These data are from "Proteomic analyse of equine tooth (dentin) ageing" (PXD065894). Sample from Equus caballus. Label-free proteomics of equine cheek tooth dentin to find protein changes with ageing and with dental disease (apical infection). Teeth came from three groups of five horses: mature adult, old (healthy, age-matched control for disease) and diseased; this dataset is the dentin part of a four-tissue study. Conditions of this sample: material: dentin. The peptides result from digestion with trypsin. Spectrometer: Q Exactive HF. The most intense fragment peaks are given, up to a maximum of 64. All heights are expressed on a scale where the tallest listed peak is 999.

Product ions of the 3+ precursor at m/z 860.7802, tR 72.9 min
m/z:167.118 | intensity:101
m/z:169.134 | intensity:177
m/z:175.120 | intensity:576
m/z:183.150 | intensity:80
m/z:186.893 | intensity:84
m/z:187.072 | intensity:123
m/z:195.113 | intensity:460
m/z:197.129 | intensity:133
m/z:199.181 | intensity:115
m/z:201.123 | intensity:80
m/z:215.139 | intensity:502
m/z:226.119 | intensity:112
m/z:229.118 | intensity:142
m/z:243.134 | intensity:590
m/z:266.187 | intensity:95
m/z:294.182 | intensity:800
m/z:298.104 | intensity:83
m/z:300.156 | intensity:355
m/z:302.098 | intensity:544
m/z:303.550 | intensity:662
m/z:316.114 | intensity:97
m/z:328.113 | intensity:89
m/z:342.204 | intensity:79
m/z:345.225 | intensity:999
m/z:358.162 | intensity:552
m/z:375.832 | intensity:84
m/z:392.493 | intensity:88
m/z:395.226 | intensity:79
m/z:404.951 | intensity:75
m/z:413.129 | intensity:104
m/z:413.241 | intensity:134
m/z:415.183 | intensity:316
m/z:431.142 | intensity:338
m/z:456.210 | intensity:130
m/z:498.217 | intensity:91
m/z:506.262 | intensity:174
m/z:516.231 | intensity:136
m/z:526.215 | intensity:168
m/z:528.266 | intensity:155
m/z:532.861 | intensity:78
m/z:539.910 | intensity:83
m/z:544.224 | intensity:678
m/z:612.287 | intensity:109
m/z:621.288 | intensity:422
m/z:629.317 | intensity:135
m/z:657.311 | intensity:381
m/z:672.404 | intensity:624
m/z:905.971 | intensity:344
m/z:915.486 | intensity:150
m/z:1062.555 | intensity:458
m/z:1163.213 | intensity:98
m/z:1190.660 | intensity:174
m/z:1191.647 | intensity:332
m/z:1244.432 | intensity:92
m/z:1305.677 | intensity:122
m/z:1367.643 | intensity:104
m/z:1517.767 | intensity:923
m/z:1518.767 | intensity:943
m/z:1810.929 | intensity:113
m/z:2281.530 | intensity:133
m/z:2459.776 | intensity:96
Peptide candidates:
* IEDAN[Deamidated]LIPPVPDDKFQDLVDAVR - 0.98
Formula: C115H182N28O39 | Calculated monoisotopic mass: 2579.3119 Da | Precursor mass error: +2.7 ppm | Cleavages seen: 13 of 22 | From protein: Thrombospondin-1 (THBS1, F6YR34) | Residues: 47-69 | Species: Equus caballus | Residues whose order the peaks leave open: I1-E2, A4-N5, P8-V10, P11-D12, Q16-D17, L18-D20, A21-V22
Fragment annotation: int PP-CO (167.12); int PV-CO (169.13); y1 (175.12); int DA (187.07); int PP (195.11); int PV (197.13); int N[Deamidated]L-CO (201.12); a2 (215.14); int N[Deamidated]L (229.12); b2 (243.13); int PPV (294.18); int EDA-H2O (298.10); int AN[Deamidated]L (300.16); int DAN[Deamidated] (302.10); int EDA (316.11); int PDD (328.11); int N[Deamidated]LI (342.20); y3 (345.23); b3 (358.16); int AN[Deamidated]LI (413.24); int DAN[Deamidated]L (415.18); int EDAN[Deamidated] (431.14); int PDDK (456.21); int PPVPD (506.26); a5 (516.23); b5-H2O (526.22); b5 (544.22); int PPVPDD (621.29); a6 (629.32); b6 (657.31); y6 (672.40); y16++ (905.97); y8 (915.49); y9 (1062.56); y10 (1190.66); y11 (1305.68); y13 (1517.77); b14 (1518.77); y16 (1810.93)